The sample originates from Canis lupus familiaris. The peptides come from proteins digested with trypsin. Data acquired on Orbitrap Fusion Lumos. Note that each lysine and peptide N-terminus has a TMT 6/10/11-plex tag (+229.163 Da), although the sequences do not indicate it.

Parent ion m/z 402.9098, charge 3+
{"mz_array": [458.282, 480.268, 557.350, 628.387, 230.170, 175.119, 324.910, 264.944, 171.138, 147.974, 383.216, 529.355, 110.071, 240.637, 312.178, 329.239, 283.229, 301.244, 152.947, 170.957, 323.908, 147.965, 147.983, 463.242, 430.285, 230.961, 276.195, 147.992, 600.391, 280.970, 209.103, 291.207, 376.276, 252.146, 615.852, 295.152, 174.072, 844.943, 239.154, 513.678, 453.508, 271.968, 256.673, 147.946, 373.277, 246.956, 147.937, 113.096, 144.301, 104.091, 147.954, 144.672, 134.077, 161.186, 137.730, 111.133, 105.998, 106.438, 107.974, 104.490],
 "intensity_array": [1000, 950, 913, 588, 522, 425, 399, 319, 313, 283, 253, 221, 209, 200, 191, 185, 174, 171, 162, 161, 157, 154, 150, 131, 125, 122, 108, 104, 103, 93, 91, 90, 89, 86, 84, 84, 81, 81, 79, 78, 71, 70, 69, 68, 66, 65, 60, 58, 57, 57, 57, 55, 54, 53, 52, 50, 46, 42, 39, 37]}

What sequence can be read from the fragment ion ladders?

The precursor has m/z 402.9098 and charge 3+, which gives a neutral mass of 1205.708 Da.

Series: y; read from: C-terminus; start: water plus a proton (19.018):
y1 175.119: +156.101 = R
y2 312.178: +137.059 = H
y3 383.216: +71.038 = A
y4 480.268: +97.052 = P
Last y ion to MH+: 726.45 = a stretch of undetermined residues

Stepping through the b ions from the N-terminus, beginning from a proton (1.007):
b1 329.239: +328.232 = V with the terminal +229.16
b2 458.282: +129.043 = E
b3 557.350: +99.068 = V
b4 628.387: +71.037 = A

From b 628.387, y 480.268 and the neutral mass: 99.07 = V

The matching sequence is VEVAVPAHR, which has a calculated mass of 1205.708 Da.

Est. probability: 0.99
Assigned peaks: b2 = 458.282; y4 = 480.268; b3 = 557.350; b4 = 628.387; tag ion = 230.170; y1 = 175.119; y3 = 383.216; a3 = 529.355; Imm-H = 110.071; y4^2 = 240.637; y2 = 312.178; b1 = 329.239; a1 = 301.244; y4-NH3 = 463.242; a2 = 430.285; a4 = 600.391; int(AH) = 209.103; y2-NH3 = 295.152